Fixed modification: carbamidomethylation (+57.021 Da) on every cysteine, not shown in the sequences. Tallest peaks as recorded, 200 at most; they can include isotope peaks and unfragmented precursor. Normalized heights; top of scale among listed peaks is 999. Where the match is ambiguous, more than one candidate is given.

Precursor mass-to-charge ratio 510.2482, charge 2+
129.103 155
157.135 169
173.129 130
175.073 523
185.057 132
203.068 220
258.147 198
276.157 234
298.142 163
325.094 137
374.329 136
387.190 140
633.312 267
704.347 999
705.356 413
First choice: DSLAEVEEK
Certainty: 0.99
Runners-up: n/a
Mods: none
Formula: C42H70N10O19
Calculated monoisotopic mass: 1018.4819 Da
Precursor mass error: -0.0 ppm
Share of listed intensity explained: 86%
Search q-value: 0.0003
From protein: Leucine-rich repeat flightless-interacting protein 1 (Lrrfip1, Q3UZ39)
Position in protein: 106-114
Neutral mass: 1018.482 Da
Residues whose order the peaks leave open: D1-S2, E5-E7, E8-K9
Matched peaks: 704.347 y6 | 175.073 a2 | 705.356 y6 13C | 633.312 y5 | 276.157 y2 | 203.068 b2 | 258.147 y2-H2O | 298.142 b3-H2O | 129.103 y1-H2O | 387.190 b4 | 185.057 b2-H2O

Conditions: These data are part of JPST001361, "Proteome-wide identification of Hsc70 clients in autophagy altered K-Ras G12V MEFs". In terms of species, the sample is from Mus musculus. Recorded for this sample: strain: mouse embryonic fibroblasts, K-Ras G12V; material: cells; extract: Hsc70 co-immunoprecipitation. Cleavage enzyme: trypsin. The instrument in this experiment was Q Exactive.